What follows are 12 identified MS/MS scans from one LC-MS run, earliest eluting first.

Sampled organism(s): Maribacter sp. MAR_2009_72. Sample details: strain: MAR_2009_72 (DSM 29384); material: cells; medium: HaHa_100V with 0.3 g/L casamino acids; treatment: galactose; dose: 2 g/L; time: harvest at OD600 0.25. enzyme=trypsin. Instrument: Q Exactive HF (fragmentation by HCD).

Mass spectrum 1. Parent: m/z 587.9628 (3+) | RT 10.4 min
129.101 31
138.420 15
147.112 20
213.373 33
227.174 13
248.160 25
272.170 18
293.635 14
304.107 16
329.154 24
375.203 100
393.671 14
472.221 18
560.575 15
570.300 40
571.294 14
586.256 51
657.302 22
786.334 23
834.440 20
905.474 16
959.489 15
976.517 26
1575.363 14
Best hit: RSGGNNAEAATEVKETK, probability 90%
Mass error: +0.7 ppm
Order taken from the database: R1-N5, T11-E15
Assigned peaks:
| m/z | ion |
|---|---|
| 129.101 | y1-H2O |
| 147.112 | y1 |
| 248.160 | y2 |
| 293.635 | b6²⁺ |
| 329.154 | b7²⁺ |
| 393.671 | b8²⁺ |
| 472.221 | b5 |
| 586.256 | b6 |
| 657.302 | b7 |
| 786.334 | b8 |
| 834.440 | y7 |
| 905.474 | y8 |
| 959.489 | y9-NH3 |
| 976.517 | y9 |

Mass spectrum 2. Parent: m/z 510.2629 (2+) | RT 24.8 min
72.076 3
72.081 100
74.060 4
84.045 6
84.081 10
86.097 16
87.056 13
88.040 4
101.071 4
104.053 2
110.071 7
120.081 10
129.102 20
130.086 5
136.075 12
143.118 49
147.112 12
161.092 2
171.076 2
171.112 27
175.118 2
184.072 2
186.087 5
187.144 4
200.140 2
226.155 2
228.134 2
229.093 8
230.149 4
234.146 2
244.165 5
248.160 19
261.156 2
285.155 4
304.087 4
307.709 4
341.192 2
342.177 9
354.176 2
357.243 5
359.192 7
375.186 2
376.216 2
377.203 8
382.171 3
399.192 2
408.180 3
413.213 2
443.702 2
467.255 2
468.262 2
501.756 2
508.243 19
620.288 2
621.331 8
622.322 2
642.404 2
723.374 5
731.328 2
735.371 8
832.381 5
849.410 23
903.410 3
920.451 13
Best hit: VANNLMETK, probability 99%
Mass error: -0.5 ppm
Order taken from the database: none
Assigned peaks:
| m/z | ion |
|---|---|
| 72.081 | immonium V |
| 74.060 | immonium T |
| 84.045 | immonium E-H2O |
| 84.081 | immonium K-NH3 |
| 86.097 | immonium L/I |
| 87.056 | immonium N |
| 104.053 | immonium M |
| 129.102 | y1-H2O |
| 130.086 | y1-NH3 |
| 143.118 | a2 |
| 147.112 | y1 |
| 171.112 | b2 |
| 186.087 | int(AN) |
| 200.140 | int(NL-CO) |
| 228.134 | int(NL) |
| 229.093 | int(NN) |
| 230.149 | y2-H2O |
| 248.160 | y2 |
| 285.155 | b3 |
| 342.177 | int(NNL) |
| 359.192 | y3-H2O |
| 377.203 | y3 |
| 382.171 | b4-NH3 |
| 413.213 | int(ANNL) |
| 508.243 | y4 |
| 621.331 | y5 |
| 735.371 | y6 |
| 832.381 | y7-NH3 |
| 849.410 | y7 |
| 920.451 | y8 |

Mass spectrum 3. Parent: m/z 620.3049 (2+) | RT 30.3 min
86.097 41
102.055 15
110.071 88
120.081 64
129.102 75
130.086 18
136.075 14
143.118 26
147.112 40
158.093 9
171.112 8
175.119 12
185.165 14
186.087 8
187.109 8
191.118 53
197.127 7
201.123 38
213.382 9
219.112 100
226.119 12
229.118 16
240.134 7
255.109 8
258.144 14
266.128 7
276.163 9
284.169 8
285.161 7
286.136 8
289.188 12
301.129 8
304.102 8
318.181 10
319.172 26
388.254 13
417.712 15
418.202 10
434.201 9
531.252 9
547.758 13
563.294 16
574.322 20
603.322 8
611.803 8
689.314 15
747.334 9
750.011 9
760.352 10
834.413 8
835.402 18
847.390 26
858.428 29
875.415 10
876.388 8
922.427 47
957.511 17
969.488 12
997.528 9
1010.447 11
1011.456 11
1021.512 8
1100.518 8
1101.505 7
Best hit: FAVSNM(ox)ADVAAK, probability 99%
Mass error: -1.0 ppm
Order taken from the database: F1-A2, N5-M6, A7-D8
Assigned peaks:
| m/z | ion |
|---|---|
| 120.081 | immonium F |
| 129.102 | y1-H2O |
| 130.086 | y1-NH3 |
| 147.112 | y1 |
| 191.118 | a2 |
| 201.123 | y2-NH3 |
| 219.112 | b2 |
| 240.134 | int(AVS-H2O) |
| 258.144 | int(AVS) |
| 289.188 | y3 |
| 318.181 | b3 |
| 388.254 | y4 |
| 418.202 | y8²⁺ |
| 574.322 | y6 |
| 835.402 | y8 |
| 858.428 | y9-CH4SO |
| 922.427 | y9 |
| 1021.512 | y10 |

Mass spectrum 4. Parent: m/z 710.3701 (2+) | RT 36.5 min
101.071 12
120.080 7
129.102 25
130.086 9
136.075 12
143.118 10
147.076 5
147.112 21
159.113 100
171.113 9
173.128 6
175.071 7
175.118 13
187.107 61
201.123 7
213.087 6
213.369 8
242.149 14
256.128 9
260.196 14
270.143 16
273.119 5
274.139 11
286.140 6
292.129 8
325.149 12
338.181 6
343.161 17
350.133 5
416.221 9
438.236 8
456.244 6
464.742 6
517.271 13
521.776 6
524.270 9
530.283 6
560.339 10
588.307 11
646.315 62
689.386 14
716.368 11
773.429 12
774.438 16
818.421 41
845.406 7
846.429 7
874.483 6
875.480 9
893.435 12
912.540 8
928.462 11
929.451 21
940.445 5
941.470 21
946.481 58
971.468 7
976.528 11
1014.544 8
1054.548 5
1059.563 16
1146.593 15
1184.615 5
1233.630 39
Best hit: SVSSLQEENSVLK, probability 99%
Mass error: +0.3 ppm
Order taken from the database: S1-V2, N9-V11
Assigned peaks:
| m/z | ion |
|---|---|
| 101.071 | immonium Q |
| 129.102 | y1-H2O |
| 130.086 | y1-NH3 |
| 147.076 | int(SS-CO) |
| 147.112 | y1 |
| 159.113 | a2 |
| 173.128 | int(SL-CO) |
| 175.071 | int(SS) |
| 187.107 | b2 |
| 201.123 | int(SL) |
| 242.149 | int(LQ) |
| 256.128 | b3-H2O |
| 260.196 | y2 |
| 274.139 | b3 |
| 343.161 | b4-H2O |
| 456.244 | b5-H2O |
| 464.742 | y8-H2O²⁺ |
| 521.776 | y9-NH3²⁺ |
| 530.283 | y9²⁺ |
| 560.339 | y5 |
| 689.386 | y6 |
| 818.421 | y7 |
| 928.462 | y8-H2O |
| 929.451 | y8-NH3 |
| 946.481 | y8 |
| 1059.563 | y9 |
| 1146.593 | y10 |
| 1233.630 | y11 |

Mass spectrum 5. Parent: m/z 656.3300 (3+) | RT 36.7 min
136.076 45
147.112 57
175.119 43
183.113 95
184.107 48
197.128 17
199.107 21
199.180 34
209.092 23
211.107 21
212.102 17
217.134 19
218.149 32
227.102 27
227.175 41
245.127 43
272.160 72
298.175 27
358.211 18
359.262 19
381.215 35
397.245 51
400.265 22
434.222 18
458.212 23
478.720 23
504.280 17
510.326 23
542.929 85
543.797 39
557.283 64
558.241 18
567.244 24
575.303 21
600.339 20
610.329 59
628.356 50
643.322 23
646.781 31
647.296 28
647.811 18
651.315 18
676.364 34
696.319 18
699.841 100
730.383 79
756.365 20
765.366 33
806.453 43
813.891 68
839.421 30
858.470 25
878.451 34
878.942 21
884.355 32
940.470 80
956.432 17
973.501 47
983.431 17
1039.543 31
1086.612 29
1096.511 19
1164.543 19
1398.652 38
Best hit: NPPFIPHDENPVGSYKR, probability 90%
Mass error: -0.8 ppm
Order taken from the database: N1-P2, P3-I5, H7-N10, P11-V12, G13-K16
Assigned peaks:
| m/z | ion |
|---|---|
| 136.076 | immonium Y |
| 175.119 | y1 |
| 184.107 | a2 |
| 212.102 | b2 |
| 358.211 | int(PFI) |
| 610.329 | y5 |
| 651.315 | y11²⁺ |
| 699.841 | y12²⁺ |
| 806.453 | y7 |
| 878.451 | y15²⁺ |

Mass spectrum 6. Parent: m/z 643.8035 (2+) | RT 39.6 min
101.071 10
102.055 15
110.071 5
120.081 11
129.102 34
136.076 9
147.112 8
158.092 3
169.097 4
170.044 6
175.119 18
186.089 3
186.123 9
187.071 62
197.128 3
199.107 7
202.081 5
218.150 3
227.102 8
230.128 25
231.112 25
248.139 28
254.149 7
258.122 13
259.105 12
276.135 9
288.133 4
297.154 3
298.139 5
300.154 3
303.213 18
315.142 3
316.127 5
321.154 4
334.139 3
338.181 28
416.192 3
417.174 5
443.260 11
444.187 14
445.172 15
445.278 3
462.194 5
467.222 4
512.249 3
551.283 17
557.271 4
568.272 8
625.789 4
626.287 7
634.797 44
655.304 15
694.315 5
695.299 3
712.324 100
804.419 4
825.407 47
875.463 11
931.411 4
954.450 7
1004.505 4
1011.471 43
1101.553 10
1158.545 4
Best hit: QFGDIASTEYR, probability 99%
Mass error: -1.1 ppm
Order taken from the database: D4-A6
Assigned peaks:
| m/z | ion |
|---|---|
| 101.071 | a1 |
| 102.055 | immonium E |
| 120.081 | immonium F |
| 136.076 | immonium Y |
| 158.092 | y1-NH3 |
| 175.119 | y1 |
| 248.139 | a2 |
| 258.122 | b2-H2O |
| 259.105 | b2-NH3 |
| 276.135 | b2 |
| 300.154 | int(DIA) |
| 315.142 | b3-H2O |
| 316.127 | b3-NH3 |
| 321.154 | y2-NH3 |
| 338.181 | y2 |
| 467.222 | y3 |
| 568.272 | y4 |
| 634.797 | parent-H2O²⁺ |
| 655.304 | y5 |
| 931.411 | b9-H2O |
| 954.450 | y8 |
| 1011.471 | y9 |
| 1158.545 | y10 |

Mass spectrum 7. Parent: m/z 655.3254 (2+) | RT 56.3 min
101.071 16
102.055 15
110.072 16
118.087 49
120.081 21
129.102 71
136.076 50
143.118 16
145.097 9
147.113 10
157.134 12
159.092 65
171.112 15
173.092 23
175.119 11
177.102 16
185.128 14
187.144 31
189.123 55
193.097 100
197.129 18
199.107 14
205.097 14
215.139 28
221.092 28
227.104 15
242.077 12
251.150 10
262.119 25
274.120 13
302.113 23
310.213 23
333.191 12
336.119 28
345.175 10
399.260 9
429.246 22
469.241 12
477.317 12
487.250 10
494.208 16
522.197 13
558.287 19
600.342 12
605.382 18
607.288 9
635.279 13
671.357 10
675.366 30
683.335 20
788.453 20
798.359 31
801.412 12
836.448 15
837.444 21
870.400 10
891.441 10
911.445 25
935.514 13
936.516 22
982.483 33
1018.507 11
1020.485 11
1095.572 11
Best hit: GYDWLKQETAV, probability 99%
Mass error: +0.9 ppm
Order taken from the database: G1-Y2, K6-Q7
Assigned peaks:
| m/z | ion |
|---|---|
| 101.071 | immonium Q |
| 102.055 | immonium E |
| 118.087 | y1 |
| 136.076 | immonium Y |
| 159.092 | immonium W |
| 171.112 | y2-H2O |
| 189.123 | y2 |
| 193.097 | a2 |
| 221.092 | b2 |
| 336.119 | b3 |
| 487.250 | int(KQET) |
| 494.208 | a4 |
| 522.197 | b4 |
| 607.288 | a5 |
| 635.279 | b5 |
| 675.366 | y6 |
| 788.453 | y7 |
| 891.441 | b7 |
| 1020.485 | b8 |

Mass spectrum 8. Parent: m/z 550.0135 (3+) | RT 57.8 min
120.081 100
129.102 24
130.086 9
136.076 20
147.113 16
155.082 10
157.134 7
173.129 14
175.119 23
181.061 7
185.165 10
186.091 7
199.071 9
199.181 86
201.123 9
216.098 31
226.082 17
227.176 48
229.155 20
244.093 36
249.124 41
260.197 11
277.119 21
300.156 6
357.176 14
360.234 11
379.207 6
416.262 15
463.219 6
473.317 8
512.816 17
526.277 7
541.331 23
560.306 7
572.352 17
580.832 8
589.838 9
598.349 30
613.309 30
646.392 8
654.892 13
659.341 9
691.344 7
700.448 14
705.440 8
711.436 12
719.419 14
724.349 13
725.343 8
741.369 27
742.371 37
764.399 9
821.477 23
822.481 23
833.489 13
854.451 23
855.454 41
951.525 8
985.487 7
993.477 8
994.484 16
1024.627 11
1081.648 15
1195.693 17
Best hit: IIIINGPNLNLLGKR, probability 99%
Mass error: -0.5 ppm
Order taken from the database: P7-L9, N10-L11, G13-K14
Assigned peaks:
| m/z | ion |
|---|---|
| 175.119 | y1 |
| 199.181 | a2 |
| 227.176 | b2 |
| 360.234 | y3 |
| 473.317 | y4 |
| 512.816 | y9²⁺ |
| 541.331 | y10²⁺ |
| 589.838 | y11-NH3²⁺ |
| 598.349 | y11²⁺ |
| 654.892 | y12²⁺ |
| 700.448 | y6 |
| 711.436 | y13²⁺ |
| 1024.627 | y9 |
| 1081.648 | y10 |
| 1195.693 | y11 |
Probably co-isolated: NELQSFFGR [z=2] - b2 244.093, b3 357.176, y3 379.207, y4 526.277, y5 613.309, y6 741.369, y7 854.451

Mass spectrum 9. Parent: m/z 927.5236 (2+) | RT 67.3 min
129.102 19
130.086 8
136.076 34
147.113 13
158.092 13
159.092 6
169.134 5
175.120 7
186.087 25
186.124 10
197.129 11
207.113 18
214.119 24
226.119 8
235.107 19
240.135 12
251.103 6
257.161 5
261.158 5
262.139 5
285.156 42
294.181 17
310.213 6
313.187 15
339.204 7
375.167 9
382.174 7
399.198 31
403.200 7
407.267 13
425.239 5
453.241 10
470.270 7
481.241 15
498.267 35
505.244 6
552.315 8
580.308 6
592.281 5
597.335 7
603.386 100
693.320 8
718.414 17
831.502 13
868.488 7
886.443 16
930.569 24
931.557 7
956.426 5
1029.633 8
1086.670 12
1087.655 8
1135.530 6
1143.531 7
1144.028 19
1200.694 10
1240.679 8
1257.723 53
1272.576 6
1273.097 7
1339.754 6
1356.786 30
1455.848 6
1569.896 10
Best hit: NAVNVVGNGVVIDPVIFK, probability 99%
Mass error: -4.5 ppm
Order taken from the database: N1-A2, N8-G9, P14-V15
Assigned peaks:
| m/z | ion |
|---|---|
| 129.102 | y1-H2O |
| 130.086 | y1-NH3 |
| 147.113 | y1 |
| 158.092 | a2 |
| 169.134 | int(PV-CO) |
| 186.087 | b2 |
| 186.124 | int(VN-CO) |
| 197.129 | int(PV) |
| 214.119 | int(VN) |
| 257.161 | a3 |
| 261.158 | int(IF) |
| 285.156 | b3 |
| 294.181 | y2 |
| 310.213 | int(PVI) |
| 313.187 | int(VNV) |
| 382.174 | b4-NH3 |
| 399.198 | b4 |
| 407.267 | y3 |
| 425.239 | int(VIDP) |
| 470.270 | a5 |
| 481.241 | b5-NH3 |
| 498.267 | b5 |
| 580.308 | b6-NH3 |
| 597.335 | b6 |
| 603.386 | y5 |
| 718.414 | y6 |
| 831.502 | y7 |
| 930.569 | y8 |
| 1029.633 | y9 |
| 1200.694 | y11 |
| 1257.723 | y12 |
| 1339.754 | y13-NH3 |
| 1356.786 | y13 |
| 1455.848 | y14 |
| 1569.896 | y15 |

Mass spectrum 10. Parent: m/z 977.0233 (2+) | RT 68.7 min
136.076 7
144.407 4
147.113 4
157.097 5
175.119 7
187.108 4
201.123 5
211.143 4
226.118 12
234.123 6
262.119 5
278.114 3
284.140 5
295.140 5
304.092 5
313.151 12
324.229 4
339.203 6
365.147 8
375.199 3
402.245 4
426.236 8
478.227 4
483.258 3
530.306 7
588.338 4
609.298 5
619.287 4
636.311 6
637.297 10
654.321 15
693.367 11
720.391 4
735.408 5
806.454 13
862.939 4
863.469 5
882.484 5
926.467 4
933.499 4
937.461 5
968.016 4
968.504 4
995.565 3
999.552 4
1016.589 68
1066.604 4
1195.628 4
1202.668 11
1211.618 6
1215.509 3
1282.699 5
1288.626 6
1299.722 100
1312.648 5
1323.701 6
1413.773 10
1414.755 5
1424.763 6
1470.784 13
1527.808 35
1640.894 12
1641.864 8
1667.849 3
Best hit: SPQLGGNPWPILYQNLR, probability 99%
Mass error: +2.7 ppm
Order taken from the database: P2-Q3, P10-I11, N15-L16
Assigned peaks:
| m/z | ion |
|---|---|
| 136.076 | immonium Y |
| 157.097 | a2 |
| 175.119 | y1 |
| 211.143 | int(PI) |
| 226.118 | int(PQ) |
| 284.140 | int(PW) |
| 295.140 | b3-H2O |
| 313.151 | b3 |
| 324.229 | int(PIL) |
| 339.203 | int(PQL) |
| 402.245 | y3 |
| 426.236 | b4 |
| 483.258 | b5 |
| 530.306 | y4 |
| 636.311 | b7-H2O |
| 637.297 | b7-NH3 |
| 654.321 | b7 |
| 693.367 | y5 |
| 806.454 | y6 |
| 933.499 | y16²⁺ |
| 937.461 | b9 |
| 968.016 | parent-H2O²⁺ |
| 968.504 | parent-NH3²⁺ |
| 1016.589 | y8 |
| 1202.668 | y9 |
| 1282.699 | y10-NH3 |
| 1299.722 | y10 |
| 1413.773 | y11 |
| 1470.784 | y12 |
| 1527.808 | y13 |
| 1640.894 | y14 |

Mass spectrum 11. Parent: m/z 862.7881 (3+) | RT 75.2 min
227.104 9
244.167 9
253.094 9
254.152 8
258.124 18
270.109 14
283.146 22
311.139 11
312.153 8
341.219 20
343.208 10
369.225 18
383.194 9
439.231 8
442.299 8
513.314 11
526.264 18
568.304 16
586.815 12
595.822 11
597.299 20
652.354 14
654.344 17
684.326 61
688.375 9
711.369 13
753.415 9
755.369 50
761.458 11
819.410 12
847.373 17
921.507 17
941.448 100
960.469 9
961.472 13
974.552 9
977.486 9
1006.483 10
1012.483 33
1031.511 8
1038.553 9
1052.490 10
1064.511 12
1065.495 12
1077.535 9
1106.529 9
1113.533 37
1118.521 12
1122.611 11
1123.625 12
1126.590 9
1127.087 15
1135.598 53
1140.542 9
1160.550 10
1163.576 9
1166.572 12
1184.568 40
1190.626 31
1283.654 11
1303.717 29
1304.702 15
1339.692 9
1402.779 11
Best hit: KSILSSGLSTSELVATAWASASTYR, probability 99%
Mass error: +3.4 ppm
Order taken from the database: K1-L4, S5-T10, S11-E12, T23-R25
Assigned peaks:
| m/z | ion |
|---|---|
| 258.124 | int(AW) |
| 439.231 | y3 |
| 442.299 | b4 |
| 526.264 | y4 |
| 586.815 | b12-H2O²⁺ |
| 595.822 | b12²⁺ |
| 597.299 | y5 |
| 652.354 | b13²⁺ |
| 684.326 | y6 |
| 755.369 | y7 |
| 941.448 | y8 |
| 974.552 | b10 |
| 977.486 | y19-NH3²⁺ |
| 1012.483 | y9 |
| 1064.511 | y21-NH3²⁺ |
| 1113.533 | y10 |
| 1184.568 | y11 |
| 1190.626 | b12 |
| 1303.717 | b13 |
| 1402.779 | b14 |

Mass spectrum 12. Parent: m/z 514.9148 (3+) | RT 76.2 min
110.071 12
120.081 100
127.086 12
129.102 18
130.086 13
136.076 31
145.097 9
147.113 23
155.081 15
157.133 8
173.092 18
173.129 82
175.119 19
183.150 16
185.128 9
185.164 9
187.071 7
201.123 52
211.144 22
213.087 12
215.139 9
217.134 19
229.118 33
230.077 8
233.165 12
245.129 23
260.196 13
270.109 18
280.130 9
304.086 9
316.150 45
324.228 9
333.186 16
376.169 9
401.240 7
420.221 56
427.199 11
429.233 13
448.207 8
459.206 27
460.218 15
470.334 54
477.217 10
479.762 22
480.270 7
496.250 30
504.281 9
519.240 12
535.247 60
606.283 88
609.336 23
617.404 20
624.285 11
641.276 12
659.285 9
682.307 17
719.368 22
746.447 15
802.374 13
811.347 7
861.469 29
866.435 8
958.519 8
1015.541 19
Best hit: EAPFMTFLADSTGR, probability 99%
Mass error: +2.7 ppm
Order taken from the database: E1-T6, T12-G13
Assigned peaks:
| m/z | ion |
|---|---|
| 120.081 | immonium F |
| 173.092 | a2 |
| 175.119 | y1 |
| 280.130 | b3-H2O |
| 333.186 | y3 |
| 376.169 | int(PFM) |
| 420.221 | y4 |
| 427.199 | b4-H2O |
| 477.217 | int(PFMT) |
| 535.247 | y5 |
| 606.283 | y6 |
| 624.285 | int(PFMTF) |
| 659.285 | b6-H2O |
| 719.368 | y7 |
| 866.435 | y8 |
Probably co-isolated: SIDLVGPDEFPLLK [z=3] - y1 147.113, b2 201.123, y2 260.196, b3 316.150, b4 429.233, y4 470.334, y5 617.404, y6 746.447, y7 861.469, y8 958.519, y9 1015.541